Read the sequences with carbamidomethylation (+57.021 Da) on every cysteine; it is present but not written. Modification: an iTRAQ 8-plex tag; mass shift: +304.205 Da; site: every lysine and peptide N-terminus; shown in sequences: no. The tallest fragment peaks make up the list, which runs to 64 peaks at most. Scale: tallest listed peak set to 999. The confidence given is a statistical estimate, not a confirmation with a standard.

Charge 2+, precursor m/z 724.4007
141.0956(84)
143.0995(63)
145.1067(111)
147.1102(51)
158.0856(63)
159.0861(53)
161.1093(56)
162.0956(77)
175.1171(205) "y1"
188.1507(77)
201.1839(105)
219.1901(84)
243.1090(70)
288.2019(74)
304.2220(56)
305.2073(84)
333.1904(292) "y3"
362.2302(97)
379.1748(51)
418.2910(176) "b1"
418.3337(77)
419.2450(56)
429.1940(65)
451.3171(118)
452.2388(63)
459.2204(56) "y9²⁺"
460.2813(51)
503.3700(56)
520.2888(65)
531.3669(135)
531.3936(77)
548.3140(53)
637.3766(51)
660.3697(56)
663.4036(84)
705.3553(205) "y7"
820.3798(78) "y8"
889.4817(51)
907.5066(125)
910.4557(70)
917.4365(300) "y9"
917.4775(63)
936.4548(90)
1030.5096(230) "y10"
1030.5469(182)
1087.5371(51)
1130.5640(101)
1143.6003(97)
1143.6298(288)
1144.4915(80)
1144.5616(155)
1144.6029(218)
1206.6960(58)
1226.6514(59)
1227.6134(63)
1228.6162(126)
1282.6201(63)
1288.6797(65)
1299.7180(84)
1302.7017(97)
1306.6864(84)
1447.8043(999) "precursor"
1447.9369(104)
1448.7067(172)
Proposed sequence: ILPDGTVDGTR
Confidence: confident
Error: -8.1 ppm | Cleavages seen: 6 of 10 | Protein match: Multifunctional fusion protein (FGF1, A0A2I2U4K4) | Protein positions: 40-50 | Precursor neutral mass: 1446.787 Da | Residues whose order the peaks leave open: G5-D8, G9-T10

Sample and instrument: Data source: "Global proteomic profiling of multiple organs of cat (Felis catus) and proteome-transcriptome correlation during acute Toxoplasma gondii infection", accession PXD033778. Organism: Felis catus. Conditions of this sample: time: 7 days post-infection. The protease here was trypsin. The mass spectrometer was TripleTOF 5600.